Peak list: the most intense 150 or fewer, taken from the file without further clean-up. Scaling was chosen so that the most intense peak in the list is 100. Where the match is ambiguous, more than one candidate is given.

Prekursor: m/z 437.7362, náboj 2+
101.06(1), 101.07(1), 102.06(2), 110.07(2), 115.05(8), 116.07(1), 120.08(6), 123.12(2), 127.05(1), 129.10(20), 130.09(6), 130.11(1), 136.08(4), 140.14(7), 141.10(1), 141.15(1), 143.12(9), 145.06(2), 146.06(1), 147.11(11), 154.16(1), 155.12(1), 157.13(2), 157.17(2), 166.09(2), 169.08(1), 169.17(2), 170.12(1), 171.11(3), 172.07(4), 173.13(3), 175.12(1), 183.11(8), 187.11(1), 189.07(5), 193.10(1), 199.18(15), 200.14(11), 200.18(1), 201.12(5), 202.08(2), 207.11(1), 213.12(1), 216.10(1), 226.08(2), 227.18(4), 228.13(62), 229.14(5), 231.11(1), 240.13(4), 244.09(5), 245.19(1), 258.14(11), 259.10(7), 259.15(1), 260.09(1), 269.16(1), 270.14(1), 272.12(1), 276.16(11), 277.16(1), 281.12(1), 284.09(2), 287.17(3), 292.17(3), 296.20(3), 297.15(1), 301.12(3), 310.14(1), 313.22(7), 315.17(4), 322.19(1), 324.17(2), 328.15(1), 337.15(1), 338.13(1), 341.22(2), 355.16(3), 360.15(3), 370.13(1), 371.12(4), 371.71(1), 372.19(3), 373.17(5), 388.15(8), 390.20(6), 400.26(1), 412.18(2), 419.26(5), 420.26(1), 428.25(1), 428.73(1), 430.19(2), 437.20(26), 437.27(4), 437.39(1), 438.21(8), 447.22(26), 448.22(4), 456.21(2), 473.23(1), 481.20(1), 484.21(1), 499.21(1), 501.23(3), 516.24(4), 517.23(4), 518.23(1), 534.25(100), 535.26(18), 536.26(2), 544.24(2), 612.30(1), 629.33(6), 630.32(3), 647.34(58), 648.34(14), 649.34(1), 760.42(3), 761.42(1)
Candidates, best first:
1. (+57.02)-GLLSGNEK 85%
Modified residues: carbamidomethylation on the N-terminus
Calculated mass: 873.4556 Da
Precursor mass error: +2.6 ppm
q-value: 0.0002
Peaks accounted for:
  534.25 y5
  228.13 b2
  647.34 y6
  447.22 y4
  129.10 y1-18
  535.26 y5 iso1
  199.18 int. LL-28
  648.34 y6 iso1
  147.11 y1
  258.14 y2-18
  276.16 y2
  200.14 a2
  183.11 int. LS-18
  115.05 b1
  388.15 int. SGNE
  313.22 a3
  259.10 int. SGN
  629.33 y6-18
  130.09 y1-17
  390.20 y3
  229.14 b2 iso1
  373.17 y3-17
  244.09 int. NE
  201.12 int. LS
  227.18 int. LL
  517.23 y5-17
  315.17 y6-18^2
  448.22 y4 iso1
  516.24 y5-18
  172.07 int. GN
  173.13 int. LS-28
  301.12 int. GNE
  760.42 y7
  630.32 y6-17
  372.19 y3-18
  341.22 b3
  430.19 y4-17
  102.06 imm. E
  226.08 int. NE-18
  324.17 y6^2
  536.26 y5 iso2
  145.06 int. SG
  428.25 b4
  127.05 int. SG-18
  277.16 y2 iso1
  428.73 precursor-18^2
  371.71 y7-18^2
  649.34 y6 iso2
  200.18 int. LL-28 iso1
  216.10 int. NE-28
  259.15 y2-18 iso1
  130.11 y1-18 iso1

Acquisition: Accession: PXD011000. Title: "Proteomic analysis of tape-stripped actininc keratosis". Sample from Homo sapiens. Conditions of this sample: material: skin stratum corneum (tape strip); clinical group: normal skin. The sample was digested using trypsin. Recorded with HCD fragmentation (instrument: Q Exactive).